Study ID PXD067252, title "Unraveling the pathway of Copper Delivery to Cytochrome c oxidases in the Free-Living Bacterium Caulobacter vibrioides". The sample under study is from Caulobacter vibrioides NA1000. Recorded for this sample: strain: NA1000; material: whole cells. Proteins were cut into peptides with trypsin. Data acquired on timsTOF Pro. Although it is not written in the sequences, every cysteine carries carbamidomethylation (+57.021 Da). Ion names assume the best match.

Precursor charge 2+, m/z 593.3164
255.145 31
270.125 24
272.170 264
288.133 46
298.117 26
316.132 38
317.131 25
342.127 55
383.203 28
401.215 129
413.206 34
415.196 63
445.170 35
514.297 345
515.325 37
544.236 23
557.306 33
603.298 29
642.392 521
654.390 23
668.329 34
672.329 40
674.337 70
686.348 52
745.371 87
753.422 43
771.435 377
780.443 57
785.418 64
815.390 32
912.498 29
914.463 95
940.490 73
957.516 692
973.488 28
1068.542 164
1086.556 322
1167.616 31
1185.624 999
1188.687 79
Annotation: y2-NH3 = 255.15 | y2 = 272.17 | y3-H2O = 383.20 | y3 = 401.22 | b3 = 415.20 | internal EWE = 445.17 | y4 = 514.30 | b4 = 544.24 | internal WEKL = 557.31 | y5 = 642.39 | b5 = 672.33 | y6-H2O = 753.42 | y6 = 771.44 | b6 = 785.42 | b7 = 914.46 | y7-NH3 = 940.49 | y7 = 957.52 | y8-H2O = 1068.54 | y8 = 1086.56 | p = 1185.62
Plausible peptides:
1) VEWEKLEPR: 99%
Modified residues: none | Precursor error: -0.6 ppm | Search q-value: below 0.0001 | Source protein: Alanine dehydrogenase (CCNA_03689, A0A0H3CC84) | Location: 80-88 | Organism: Caulobacter vibrioides | Precursor neutral mass: 1184.618 Da